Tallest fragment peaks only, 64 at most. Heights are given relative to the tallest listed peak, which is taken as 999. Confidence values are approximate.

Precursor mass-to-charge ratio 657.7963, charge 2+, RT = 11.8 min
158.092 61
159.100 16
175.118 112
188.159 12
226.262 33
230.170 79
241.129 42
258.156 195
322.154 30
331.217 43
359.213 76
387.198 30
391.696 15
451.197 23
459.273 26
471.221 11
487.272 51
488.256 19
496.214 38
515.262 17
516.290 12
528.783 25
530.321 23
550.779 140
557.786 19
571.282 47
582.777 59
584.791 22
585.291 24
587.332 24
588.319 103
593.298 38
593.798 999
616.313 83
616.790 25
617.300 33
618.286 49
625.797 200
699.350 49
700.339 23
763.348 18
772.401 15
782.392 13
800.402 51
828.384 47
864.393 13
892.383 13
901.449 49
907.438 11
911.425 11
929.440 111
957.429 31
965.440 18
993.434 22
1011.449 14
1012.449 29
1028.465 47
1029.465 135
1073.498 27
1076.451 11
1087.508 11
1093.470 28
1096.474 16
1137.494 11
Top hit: (tmt)-EQEM(ox)TEM(ox)R - 99%
Formula: C48[13C]4H88N13[15N]O21S2 | Calculated monoisotopic mass: 1313.5794 Da | Mass error: -1.1 ppm | Share of listed intensity explained: 38% | Backbone bonds with an ion: 7 of 7 | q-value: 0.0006 | Organism: Homo sapiens | Observed mass: 1313.578 Da | Order not shown by the fragments: none
Fragment ions: 625.797 -> parent-CH4SO²⁺ | 258.156 -> y2-CH4SO | 175.118 -> y1 | 929.440 -> b6-CH4SO | 588.319 -> a3 | 616.313 -> b3 | 230.170 -> cleaved tag | 359.213 -> b1 | 158.092 -> y1-NH3 | 487.272 -> b2 | 800.402 -> b5-CH4SO | 699.350 -> b4-CH4SO | 331.217 -> a1 | 387.198 -> y3-CH4SO | 322.154 -> y2 | 459.273 -> a2 | 451.197 -> y3 | 993.434 -> b6 | 763.348 -> b4 | 965.440 -> a6 | 892.383 -> y7-CH4SO | 864.393 -> b5

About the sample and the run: The analysed material came from Homo sapiens. The sample: strain: SaOS-2; material: osteosarcoma cells; tmt mix: MST4 overexpression and empty vector control, three replicates each. Proteins were cut into peptides with trypsin. The peptide ions were fragmented by HCD; the mass spectrometer was Orbitrap Fusion.